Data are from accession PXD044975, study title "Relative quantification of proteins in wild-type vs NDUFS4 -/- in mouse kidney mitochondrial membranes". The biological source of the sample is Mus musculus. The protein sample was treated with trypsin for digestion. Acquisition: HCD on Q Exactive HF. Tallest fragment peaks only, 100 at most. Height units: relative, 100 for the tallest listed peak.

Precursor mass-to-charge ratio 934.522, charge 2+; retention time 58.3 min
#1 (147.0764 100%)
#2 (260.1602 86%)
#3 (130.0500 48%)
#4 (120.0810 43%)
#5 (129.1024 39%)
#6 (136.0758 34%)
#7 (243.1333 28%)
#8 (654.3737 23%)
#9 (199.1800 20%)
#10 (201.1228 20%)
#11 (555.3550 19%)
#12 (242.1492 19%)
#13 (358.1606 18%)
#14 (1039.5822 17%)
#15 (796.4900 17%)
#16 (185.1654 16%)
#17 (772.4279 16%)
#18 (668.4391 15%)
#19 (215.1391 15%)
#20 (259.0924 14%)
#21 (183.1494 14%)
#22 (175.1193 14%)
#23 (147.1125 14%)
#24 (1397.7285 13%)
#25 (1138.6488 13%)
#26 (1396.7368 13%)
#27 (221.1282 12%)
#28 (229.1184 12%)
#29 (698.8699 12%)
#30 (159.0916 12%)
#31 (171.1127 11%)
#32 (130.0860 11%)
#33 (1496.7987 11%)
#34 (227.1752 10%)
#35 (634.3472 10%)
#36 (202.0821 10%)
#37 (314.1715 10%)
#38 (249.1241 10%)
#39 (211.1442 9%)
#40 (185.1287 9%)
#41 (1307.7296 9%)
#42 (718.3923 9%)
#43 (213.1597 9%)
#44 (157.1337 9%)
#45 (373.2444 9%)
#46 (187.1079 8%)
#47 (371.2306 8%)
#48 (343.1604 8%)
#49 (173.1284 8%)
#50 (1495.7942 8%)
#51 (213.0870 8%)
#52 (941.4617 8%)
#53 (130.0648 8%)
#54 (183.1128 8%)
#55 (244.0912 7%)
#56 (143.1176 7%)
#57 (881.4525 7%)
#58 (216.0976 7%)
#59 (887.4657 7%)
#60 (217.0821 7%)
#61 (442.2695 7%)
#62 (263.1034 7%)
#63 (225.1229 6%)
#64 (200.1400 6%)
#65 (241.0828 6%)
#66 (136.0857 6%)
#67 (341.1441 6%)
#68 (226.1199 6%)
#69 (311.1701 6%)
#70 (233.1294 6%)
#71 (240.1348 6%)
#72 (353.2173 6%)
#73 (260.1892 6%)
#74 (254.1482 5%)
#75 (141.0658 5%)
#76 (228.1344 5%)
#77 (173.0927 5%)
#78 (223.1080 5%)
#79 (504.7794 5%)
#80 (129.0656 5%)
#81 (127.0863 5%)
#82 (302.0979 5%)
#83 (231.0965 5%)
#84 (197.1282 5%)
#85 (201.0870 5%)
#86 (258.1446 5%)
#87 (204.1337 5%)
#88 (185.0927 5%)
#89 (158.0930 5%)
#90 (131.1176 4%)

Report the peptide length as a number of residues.
Number of residues: 17.

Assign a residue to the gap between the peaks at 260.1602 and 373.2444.
The distance between the peaks is 113.0842, which fits the residue mass of leucine or isoleucine (L/I), 113.0841.

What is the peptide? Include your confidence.
  KLEALLQGGEVEEVILQ, probability 99%

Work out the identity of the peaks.
147.0764: y1, 260.1602: y2, 130.0500: y1-NH3, 243.1333: y2-NH3, 555.3550: b5, 242.1492: y2-H2O, 358.1606: internal-EVE, 1039.5822: b10, 796.4900: b7, 668.4391: b6, 1397.7285: b13 isotope, 1138.6488: b11, 1396.7368: b13, 698.8699: b13++, 1496.7987: b14 isotope, 634.3472: b12++, 314.1715: internal-LEA, 373.2444: y3, 371.2306: b3, 343.1604: internal-GGEV, 1495.7942: b14, 244.0912: internal-GGE, 442.2695: b4, 353.2173: b3-H2O, 129.0656: y1-H2O

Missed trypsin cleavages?
The sequence shows 1: after K1.